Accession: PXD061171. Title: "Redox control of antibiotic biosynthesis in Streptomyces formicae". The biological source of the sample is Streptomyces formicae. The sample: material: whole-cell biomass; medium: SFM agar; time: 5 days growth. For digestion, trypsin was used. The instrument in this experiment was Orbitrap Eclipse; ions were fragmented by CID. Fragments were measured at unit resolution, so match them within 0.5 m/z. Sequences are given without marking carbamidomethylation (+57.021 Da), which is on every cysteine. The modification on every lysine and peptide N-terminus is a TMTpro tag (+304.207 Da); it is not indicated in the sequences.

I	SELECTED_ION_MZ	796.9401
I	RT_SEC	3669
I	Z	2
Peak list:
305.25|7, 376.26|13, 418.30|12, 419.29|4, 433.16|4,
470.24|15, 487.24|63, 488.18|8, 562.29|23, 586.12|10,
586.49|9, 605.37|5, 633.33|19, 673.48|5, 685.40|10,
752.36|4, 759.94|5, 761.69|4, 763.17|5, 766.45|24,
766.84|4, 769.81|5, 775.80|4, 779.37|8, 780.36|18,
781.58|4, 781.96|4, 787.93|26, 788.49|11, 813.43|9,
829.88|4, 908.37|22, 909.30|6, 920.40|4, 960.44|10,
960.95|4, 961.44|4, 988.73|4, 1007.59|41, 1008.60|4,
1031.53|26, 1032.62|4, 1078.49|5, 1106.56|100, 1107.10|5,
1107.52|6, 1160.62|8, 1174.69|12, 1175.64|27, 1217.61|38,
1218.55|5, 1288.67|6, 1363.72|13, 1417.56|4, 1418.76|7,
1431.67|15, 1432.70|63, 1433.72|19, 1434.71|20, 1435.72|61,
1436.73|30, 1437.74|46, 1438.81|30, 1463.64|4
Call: AGEAFQVVPSQR
Posterior probability: 0.99
Modifications: only the fixed ones; Chemical formula: C64[13C]7H114N18[15N]2O21; Calculated monoisotopic mass: 1591.8643 Da; Explained intensity: 52%; Bonds covered: 9 of 11; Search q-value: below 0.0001; Protein: Anthranilate synthase component 1 (trpE, A0A291Q6D3); Taxon: Streptomyces formicae
Identified fragments:
b1: 376.26
b2: 433.16
y4-17: 470.24
y4: 487.24
y4 13C: 488.18
b3: 562.29
y5: 586.12
a4: 605.37
b4: 633.33
y6: 685.40
a5: 752.36
b5: 780.36
prec-18^2+: 787.93
y7: 813.43
b6: 908.37
b6 13C: 909.30
y8: 960.44
b7: 1007.59
b7 13C: 1008.60
y9: 1031.53
y9 13C: 1032.62
b8: 1106.56
y10: 1160.62
a9: 1175.64
y11: 1217.61
y11 13C: 1218.55
b11: 1418.76